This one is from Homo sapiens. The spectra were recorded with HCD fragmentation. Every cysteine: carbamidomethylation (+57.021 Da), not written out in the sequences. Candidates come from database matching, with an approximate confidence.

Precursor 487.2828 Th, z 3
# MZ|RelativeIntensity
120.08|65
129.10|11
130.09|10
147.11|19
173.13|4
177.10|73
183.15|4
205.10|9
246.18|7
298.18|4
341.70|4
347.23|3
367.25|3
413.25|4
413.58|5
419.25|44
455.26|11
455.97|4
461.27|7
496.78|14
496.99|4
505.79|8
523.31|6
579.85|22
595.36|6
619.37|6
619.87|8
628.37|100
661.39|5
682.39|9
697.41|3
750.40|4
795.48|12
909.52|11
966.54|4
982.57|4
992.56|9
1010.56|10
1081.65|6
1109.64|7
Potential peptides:
- GFPLRVESINTVK (99%)
Modified residues: none
Elemental formula: C66H110N18O19
Calculated monoisotopic mass: 1458.8195 Da
Precursor mass error: +4.9 ppm
Intensity explained: 75%
From protein: RalBP1-associated Eps domain-containing protein 1 (REPS1, Q96D71)
Location: 82-94
Observed mass: 1458.827 Da
Order taken from the database: G1-F2, R5-E7, S8-I9
Fragment assignments: y1 (147.11), y2 (246.18), y3 (347.23), y4 (461.27), y6 (661.39), y9++ (523.31), y10++ (579.85), y11++ (628.37), y11+++ (419.25), b2 (205.10), y1-H2O (129.10), y1-NH3 (130.09), y11-H2O++ (619.37), y11-NH3++ (619.87), a2 (177.10), internal-PLR (367.25), internal-PLRVE (595.36), internal-PLRVES (682.39), imm. F (120.08)